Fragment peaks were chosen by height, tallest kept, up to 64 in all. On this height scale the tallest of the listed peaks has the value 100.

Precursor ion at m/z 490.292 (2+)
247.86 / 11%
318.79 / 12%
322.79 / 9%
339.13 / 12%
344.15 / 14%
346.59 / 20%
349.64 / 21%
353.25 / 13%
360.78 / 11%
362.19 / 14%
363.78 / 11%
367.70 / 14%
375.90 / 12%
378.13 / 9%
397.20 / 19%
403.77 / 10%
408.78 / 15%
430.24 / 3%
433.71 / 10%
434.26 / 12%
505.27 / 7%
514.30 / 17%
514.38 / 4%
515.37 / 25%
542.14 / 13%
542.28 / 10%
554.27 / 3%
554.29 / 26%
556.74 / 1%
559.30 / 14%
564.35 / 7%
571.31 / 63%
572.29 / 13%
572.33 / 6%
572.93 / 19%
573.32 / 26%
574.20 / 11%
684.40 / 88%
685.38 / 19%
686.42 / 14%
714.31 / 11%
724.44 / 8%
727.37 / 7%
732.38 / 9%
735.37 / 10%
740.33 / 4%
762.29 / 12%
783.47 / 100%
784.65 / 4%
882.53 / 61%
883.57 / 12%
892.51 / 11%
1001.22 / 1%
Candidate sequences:
#1 PVVIGPLER, 99%
Chemical formula: C45H78N12O12 | Calculated monoisotopic mass: 978.5862 Da | Share of listed intensity explained: 40% | Specificity: one end was not made by the enzyme
Peak identities:
- 514.30: y(4)
- 554.29: y(5)-NH3
- 571.31: y(5)
- 684.40: y(6)
- 783.47: y(7)
- 882.53: y(8)

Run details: Sample details: organism: Macaca fascicularis; material: sperm. The proteins had been digested by trypsin. Run on timsTOF Pro.